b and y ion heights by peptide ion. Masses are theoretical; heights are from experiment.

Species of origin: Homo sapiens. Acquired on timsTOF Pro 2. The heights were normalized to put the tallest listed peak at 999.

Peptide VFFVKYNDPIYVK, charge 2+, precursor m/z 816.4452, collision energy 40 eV
247.144	999	b2
394.213	202	b3
409.245	358	y3
493.281	342	b4
619.381	556	y5
621.376	338	b5
734.408	206	y6
784.439	253	b6
848.451	268	y7
1011.515	175	y8
1013.509	373	b8
1139.609	389	y9
1223.646	505	b10
1238.678	198	y10
1485.778	245	b12

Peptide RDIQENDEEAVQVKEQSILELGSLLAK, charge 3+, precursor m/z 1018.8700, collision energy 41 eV
331.234	397	y3
650.294	177	b11^2
763.858	999	b13^2
827.905	765	b14^2
943.582	623	y9
1028.088	716	y19^2
1306.146	694	b23^2
1427.640	290	b12

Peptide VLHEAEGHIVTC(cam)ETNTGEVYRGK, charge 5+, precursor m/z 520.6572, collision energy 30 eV
311.687	197	y5^2
350.219	253	b3
360.235	365	y3
376.208	288	y6^2
404.719	675	y7^2
437.214	828	b8^2
455.243	316	y8^2
479.261	214	b4
493.756	333	b9^2
512.265	435	y9^2
523.299	391	y4
543.291	432	b10^2
550.298	203	b5
562.788	257	y10^2
593.814	614	b11^2
622.367	759	y5
679.341	117	b6
707.325	229	y12^2
736.362	564	b7
738.351	255	b13^2
751.410	510	y6
757.849	227	y13^2
807.383	249	y14^2
808.431	999	y7
873.421	619	b8
896.420	97	b16^2
909.479	201	y8
986.505	143	b9
1023.522	186	y9
1025.487	149	y18^2
1085.574	169	b10
1124.569	117	y10
1253.612	43	y11

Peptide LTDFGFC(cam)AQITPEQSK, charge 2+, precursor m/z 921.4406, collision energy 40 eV
215.139	272	b2
330.166	67	b3
362.203	295	y3
477.234	241	b4
491.246	300	y4
534.256	172	b5
588.299	999	y5
681.324	306	b6
689.346	660	y6
802.430	205	y7
841.355	262	b7
912.392	170	b8
930.489	239	y8
1001.526	331	y9
1040.451	200	b9
1153.535	347	b10
1161.557	288	y10
1254.582	175	b11
1308.625	162	y11
1365.647	313	y12
1512.715	90	y13
1695.768	185	b15

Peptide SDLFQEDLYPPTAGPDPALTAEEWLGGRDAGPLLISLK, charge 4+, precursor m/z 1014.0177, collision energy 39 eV
316.150	383	b3
460.313	357	y4
463.219	979	b4
573.397	461	y5
591.277	559	b5
591.864	719	y11^2
620.375	704	y12^2
648.885	321	y13^2
705.427	476	y14^2
720.320	419	b6
783.534	243	y7
835.347	652	b7
840.555	274	y8
911.592	368	y9
948.431	979	b8
963.028	999	y18^2
1013.552	647	y19^2
1070.094	559	y20^2
1111.494	880	b9
1154.139	952	y22^2
1208.547	285	b10
1211.652	497	y23^2
1260.179	839	y24^2
1288.690	388	y25^2
1324.208	290	y26^2
1374.732	316	y27^2
1406.647	207	b12
1423.258	513	y28^2
1471.785	487	y29^2
1477.685	202	b13
1534.706	52	b14

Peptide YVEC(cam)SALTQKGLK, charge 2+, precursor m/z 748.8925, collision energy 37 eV
392.182	850	b3
674.420	587	y6
823.365	841	b7
858.541	762	y8
945.573	999	y9
1234.646	394	y11
1237.588	491	b11
1350.672	508	b12

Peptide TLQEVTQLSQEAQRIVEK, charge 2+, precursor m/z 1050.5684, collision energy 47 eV
343.198	677	b3
472.240	999	b4
571.309	471	b5
672.356	561	b6
772.468	834	y6
800.415	553	b7
913.499	627	b8
972.547	586	y8
1000.531	834	b9
1100.606	999	y9
1187.638	289	y10
1300.722	578	y11
1328.669	495	b12
1428.781	215	y12
1529.828	454	y13

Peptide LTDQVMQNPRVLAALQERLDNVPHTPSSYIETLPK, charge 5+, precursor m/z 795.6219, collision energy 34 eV
244.166	999	y2
458.225	939	b4
458.297	651	y4
557.293	590	b5
567.806	68	y10^2
587.340	833	y5
618.330	900	y11^2
688.333	583	b6
735.385	310	y13^2
816.392	719	b7
841.941	719	y15^2
1034.047	560	y18^2
1037.551	787	y9
1134.604	666	y10
1146.610	363	b20^2
1235.652	939	y11

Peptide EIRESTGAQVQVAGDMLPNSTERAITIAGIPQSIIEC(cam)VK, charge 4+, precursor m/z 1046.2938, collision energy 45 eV
406.212	367	y3
535.254	603	y4
536.275	715	b10^2
537.287	709	y9^2
593.829	431	y10^2
600.304	739	b11^2
615.310	313	b5
649.839	999	b12^2
685.357	449	b13^2
761.423	544	y6
771.381	615	b15^2
773.379	372	b7
836.902	402	b16^2
848.455	532	y7
893.444	698	b17^2
972.474	272	b9
976.513	579	y8
1050.080	65	y19^2
1071.543	307	b10
1073.566	768	y9
1199.144	946	y22^2
1199.601	609	b11
1243.672	148	y11
1314.709	59	y12
1321.206	384	y24^2
1369.707	402	b13
1378.188	502	b26^2
1378.720	467	y25^2
1426.729	319	b14
1434.730	497	b27^2
1442.749	567	y27^2
1492.283	733	y28^2
1498.759	585	b29^2
1555.301	408	b30^2
1556.312	567	y29^2

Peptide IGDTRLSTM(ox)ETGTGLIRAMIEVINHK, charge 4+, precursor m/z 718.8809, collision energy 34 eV
256.153	999	y4^2
511.299	460	y4
560.769	797	b10^2
610.367	399	y5
611.293	775	b11^2
747.435	685	y13^2
844.452	326	b8
852.494	522	y7

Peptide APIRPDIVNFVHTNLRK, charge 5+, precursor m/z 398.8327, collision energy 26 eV
530.341	206	y4
631.389	374	y5
670.893	999	y11^2
763.446	553	b7
768.448	424	y6
867.516	480	y7
1014.584	514	y8

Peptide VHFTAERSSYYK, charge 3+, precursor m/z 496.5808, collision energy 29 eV
237.135	438	b2
310.176	376	y2
384.203	245	b3
473.239	344	y3
485.251	273	b4
502.246	339	y8^2
508.251	370	b9^2
552.770	367	y9^2
556.288	91	b5
589.783	492	b10^2
626.304	999	y10^2
647.304	373	y5
671.315	219	b11^2
694.833	276	y11^2
803.405	191	y6
932.447	233	y7
1003.484	256	y8
1015.496	222	b9
1104.532	140	y9
1178.559	179	b10
1251.600	91	y10